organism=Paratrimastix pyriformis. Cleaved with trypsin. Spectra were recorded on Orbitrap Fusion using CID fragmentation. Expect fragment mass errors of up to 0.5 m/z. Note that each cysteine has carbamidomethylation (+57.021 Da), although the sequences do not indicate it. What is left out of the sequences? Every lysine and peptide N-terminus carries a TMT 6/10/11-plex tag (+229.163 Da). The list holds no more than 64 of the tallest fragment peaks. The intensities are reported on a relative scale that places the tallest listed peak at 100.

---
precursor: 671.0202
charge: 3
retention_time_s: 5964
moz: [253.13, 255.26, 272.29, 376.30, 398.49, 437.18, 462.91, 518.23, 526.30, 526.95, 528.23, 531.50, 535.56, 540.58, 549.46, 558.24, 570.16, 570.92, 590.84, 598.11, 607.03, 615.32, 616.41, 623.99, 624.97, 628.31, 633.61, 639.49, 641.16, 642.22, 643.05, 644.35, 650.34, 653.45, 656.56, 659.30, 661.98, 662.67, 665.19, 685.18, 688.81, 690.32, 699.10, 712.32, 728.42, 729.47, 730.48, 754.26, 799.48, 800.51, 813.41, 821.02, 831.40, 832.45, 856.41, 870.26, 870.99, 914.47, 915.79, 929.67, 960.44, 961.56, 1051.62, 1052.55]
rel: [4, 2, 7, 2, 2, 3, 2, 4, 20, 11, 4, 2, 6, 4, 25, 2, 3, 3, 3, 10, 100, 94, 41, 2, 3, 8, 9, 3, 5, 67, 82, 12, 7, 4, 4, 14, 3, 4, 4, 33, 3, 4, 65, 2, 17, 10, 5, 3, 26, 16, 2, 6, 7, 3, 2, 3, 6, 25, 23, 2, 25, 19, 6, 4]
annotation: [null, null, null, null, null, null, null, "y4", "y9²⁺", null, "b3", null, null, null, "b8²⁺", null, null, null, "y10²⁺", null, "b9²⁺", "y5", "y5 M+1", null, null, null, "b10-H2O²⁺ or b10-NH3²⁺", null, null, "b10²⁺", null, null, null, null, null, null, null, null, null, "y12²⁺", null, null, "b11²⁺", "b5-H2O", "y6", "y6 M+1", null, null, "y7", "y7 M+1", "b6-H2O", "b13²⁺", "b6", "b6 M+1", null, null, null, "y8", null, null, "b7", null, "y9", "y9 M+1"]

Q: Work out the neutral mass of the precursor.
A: 2010.039 Da, which is the difference m/z − 1.00728 multiplied by 3.

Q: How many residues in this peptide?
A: The peptide has 16 residues.

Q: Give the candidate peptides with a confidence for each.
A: ALNDSTEHDALPFVPR [near certain, 99%]

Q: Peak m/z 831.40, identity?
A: Peak m/z 831.40 -> b6: the first 6 residues (ALNDST), charge 1+.

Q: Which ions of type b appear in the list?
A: b3, b6, b7, b8, b9, b10, b11 and b13.

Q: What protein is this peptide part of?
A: Guanine nucleotide-binding protein (PAPYR_234, A0ABQ8UVT2), residues 47 to 62.

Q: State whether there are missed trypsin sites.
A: None.